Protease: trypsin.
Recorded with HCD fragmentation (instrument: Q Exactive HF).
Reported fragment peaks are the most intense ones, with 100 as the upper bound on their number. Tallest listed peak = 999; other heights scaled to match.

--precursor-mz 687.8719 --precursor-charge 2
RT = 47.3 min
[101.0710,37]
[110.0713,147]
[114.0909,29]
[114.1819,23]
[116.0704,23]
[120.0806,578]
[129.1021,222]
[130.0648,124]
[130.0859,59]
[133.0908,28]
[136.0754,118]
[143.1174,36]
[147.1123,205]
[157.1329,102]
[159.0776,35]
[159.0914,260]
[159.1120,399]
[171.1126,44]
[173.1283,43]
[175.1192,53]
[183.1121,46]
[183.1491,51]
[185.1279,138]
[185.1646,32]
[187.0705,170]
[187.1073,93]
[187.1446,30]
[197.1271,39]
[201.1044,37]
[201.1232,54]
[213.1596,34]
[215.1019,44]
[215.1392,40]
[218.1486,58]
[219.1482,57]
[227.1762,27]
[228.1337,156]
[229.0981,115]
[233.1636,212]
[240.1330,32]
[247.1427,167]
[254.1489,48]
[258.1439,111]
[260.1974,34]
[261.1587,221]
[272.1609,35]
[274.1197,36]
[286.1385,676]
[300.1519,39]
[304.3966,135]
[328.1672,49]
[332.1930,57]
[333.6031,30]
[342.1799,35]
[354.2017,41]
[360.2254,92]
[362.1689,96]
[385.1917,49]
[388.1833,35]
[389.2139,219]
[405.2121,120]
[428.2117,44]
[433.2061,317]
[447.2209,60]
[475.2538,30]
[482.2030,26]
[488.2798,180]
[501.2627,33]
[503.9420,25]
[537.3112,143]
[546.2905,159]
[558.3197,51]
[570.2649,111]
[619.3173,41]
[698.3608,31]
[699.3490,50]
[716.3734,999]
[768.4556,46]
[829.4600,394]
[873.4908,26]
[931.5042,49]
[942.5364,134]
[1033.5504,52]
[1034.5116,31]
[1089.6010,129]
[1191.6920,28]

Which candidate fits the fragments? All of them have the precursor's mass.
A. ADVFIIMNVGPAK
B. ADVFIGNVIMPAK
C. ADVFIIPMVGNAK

C: ADVFIIPMVGNAK.

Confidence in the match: 0.90
Fragment assignments: 716.3734 [y7]; 286.1385 [b3]; 120.0806 [immonium F]; 829.4600 [y8]; 433.2061 [b4]; 129.1021 [y1-H2O]; 261.1587 [internal FI]; 389.2139 [y4]; 233.1636 [internal FI-CO]; 147.1123 [y1]; 488.2798 [y5]; 187.0705 [b2]; 247.1427 [internal VF]; 546.2905 [b5]; 942.5364 [y9]; 1089.6010 [y10]; 405.2121 [a4]; 229.0981 [internal PM]; 570.2649 [internal PMVGNA]; 258.1439 [a3]; 362.1689 [internal DVF]; 187.1073 [internal DV-CO]; 360.2254 [internal VFI]; 130.0859 [y1-NH3]; 218.1486 [y2]; 332.1930 [y3]; 219.1482 [internal VF-CO]; 201.1232 [y2-NH3]; 699.3490 [y7-NH3]; 328.1672 [internal PMV]; 385.1917 [internal PMVG]; 215.1019 [internal DV]; 619.3173 [y6]; 201.1044 [internal PM-CO]; 159.0776 [a2]; 475.2538 [internal DVFI]; 227.1762 [internal II]